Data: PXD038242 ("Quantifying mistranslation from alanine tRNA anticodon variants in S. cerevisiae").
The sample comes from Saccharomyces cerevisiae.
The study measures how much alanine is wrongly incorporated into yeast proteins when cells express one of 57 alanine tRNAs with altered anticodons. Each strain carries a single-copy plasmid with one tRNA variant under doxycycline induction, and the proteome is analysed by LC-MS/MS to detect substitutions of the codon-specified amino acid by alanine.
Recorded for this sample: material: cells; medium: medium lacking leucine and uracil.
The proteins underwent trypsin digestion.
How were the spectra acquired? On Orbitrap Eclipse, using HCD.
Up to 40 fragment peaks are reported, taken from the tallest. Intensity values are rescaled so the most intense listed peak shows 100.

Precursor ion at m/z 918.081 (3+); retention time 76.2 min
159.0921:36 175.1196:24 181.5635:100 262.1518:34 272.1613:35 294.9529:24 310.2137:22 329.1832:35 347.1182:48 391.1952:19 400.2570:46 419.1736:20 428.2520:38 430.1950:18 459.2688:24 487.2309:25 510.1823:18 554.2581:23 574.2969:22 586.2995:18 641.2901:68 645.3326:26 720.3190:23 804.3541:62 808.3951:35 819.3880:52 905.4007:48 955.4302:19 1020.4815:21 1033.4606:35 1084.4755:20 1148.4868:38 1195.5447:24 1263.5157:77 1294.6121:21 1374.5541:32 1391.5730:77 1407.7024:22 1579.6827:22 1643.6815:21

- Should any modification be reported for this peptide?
  Yes, the peptide is modified: carbamidomethylation on C2.

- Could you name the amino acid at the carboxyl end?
  R = arginine.

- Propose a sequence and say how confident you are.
  WC[Carbamidomethyl]YPLVLDSNIQDDQTYSYESR
Confidence: 99%

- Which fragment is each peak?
  1263.52 [y10]; 1391.57 [y11]; 641.29 [y5]; 804.35 [y6]; 819.39 [b6]; 905.40 [y7]; 347.12 [b2]; 1148.49 [y9]; 159.09 [Imm-W]; 1033.46 [y8]; 262.15 [y2]; 1374.55 [y11-NH3]; 175.12 [y1]; 554.26 [y4]; 720.32 [b5]; 310.21 [int(PLV)]; 391.20 [y3]; 430.20 [int(LDSN)]; 510.18 [b3]

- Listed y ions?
  y1, y2, y3, y4, y5, y6, y7, y8, y9, y10 and y11.